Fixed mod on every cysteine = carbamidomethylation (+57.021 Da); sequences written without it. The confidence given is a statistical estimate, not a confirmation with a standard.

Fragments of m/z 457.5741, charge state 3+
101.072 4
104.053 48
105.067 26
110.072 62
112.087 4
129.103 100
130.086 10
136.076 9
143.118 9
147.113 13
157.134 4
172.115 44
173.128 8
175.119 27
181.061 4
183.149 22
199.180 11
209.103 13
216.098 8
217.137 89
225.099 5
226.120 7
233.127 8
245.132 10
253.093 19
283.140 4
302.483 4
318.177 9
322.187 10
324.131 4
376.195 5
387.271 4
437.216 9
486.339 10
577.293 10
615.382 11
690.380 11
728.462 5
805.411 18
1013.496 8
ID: MIIAHDLGTTGNK
Probability: 99%
Mods: none
Chemical formula: C58H99N17O19S
Monoisotopic mass: 1369.7024 Da
Mass error: -1.4 ppm
Matched intensity: 65%
Protein: Xylulokinase (xylB, A0ACD4B4R0)
Measured neutral mass: 1369.700 Da
Residues whose order the peaks leave open: M1-I2, A4-H5, G8-T10, G11-N12
What each peak is:
y1-H2O	129.103
a2	217.137
immonium H	110.072
immonium M	104.053
internal-HD	253.093
y8	805.411
y1	147.113
internal-AH	209.103
y7	690.380
internal-IAH	322.187
y1-NH3	130.086
b2	245.132
y6	577.293
internal-IAHD	437.216
y3	318.177
y10	1013.496
internal-HD-CO	225.099
internal-AHD	324.131

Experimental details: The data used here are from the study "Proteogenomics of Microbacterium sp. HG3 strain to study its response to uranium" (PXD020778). The biological material was derived from Microbacterium sp. The digest was prepared with trypsin. The spectra were recorded on Q Exactive HF.